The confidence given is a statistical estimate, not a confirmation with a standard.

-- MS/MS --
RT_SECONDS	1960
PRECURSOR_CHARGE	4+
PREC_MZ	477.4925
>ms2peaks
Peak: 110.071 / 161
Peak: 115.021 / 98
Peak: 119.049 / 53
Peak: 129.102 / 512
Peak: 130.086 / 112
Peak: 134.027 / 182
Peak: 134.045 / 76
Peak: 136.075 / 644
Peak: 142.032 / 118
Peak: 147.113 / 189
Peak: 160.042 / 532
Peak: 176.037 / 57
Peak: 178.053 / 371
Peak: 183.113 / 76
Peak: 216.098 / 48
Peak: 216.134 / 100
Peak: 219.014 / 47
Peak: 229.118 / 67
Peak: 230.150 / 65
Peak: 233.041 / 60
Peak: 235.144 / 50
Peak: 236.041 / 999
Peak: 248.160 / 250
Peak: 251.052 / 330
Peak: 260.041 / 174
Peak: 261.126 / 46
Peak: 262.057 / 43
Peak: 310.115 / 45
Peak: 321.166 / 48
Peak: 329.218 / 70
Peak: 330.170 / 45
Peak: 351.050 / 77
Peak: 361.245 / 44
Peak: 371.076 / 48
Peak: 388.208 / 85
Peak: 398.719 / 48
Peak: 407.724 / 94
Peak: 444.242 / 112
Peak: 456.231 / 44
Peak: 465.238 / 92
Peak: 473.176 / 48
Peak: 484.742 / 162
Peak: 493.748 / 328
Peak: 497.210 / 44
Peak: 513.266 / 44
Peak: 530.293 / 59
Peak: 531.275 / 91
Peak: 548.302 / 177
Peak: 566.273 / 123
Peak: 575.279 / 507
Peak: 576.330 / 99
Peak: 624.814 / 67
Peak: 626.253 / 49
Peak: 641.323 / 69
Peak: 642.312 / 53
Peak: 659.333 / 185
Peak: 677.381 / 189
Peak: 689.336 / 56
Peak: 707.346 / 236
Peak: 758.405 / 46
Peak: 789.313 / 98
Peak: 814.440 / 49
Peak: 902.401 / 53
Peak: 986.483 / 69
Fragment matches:
Imm-H	110.071
y1-18	129.102
y1-17	130.086
Imm-Y	136.075
y1	147.113
SQ internal	216.098
b2	216.134
LD internal	229.118
y2-18	230.150
y2	248.160
GDH internal	310.115
b6-18(2+)	321.166
b3	329.218
b6(2+)	330.170
y3	361.245
y7-18(2+)	398.719
y7(2+)	407.724
b4	444.242
y8-18(2+)	456.231
y8(2+)	465.238
YGDH internal	473.176
y9-18(2+)	484.742
y9(2+)	493.748
b5-18	513.266
b5	531.275
y10-18(2+)	566.273
y10(2+)	575.279
y5	576.330
y11(2+)	624.814
b6-18	641.323
b6-17	642.312
b6	659.333
y6	677.381
b7	758.405
y7	814.440
y9	986.483
Candidates:
  SKLDSQVYGDHTSQITK 99%
Chemical formula: C81H131N23O30
Share of listed intensity explained: 53%
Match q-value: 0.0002
Neutral mass: 1905.941 Da

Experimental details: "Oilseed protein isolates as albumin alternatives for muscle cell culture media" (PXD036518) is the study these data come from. Recorded for this sample: organism: Glycine max; material: soybean protein isolate; extract: alkaline extraction, acid precipitation, soluble at pH 7.2, ultrafiltration 3 kDa. Protease: trypsin. The spectra come from Orbitrap Exploris 480, and fragmentation was by HCD.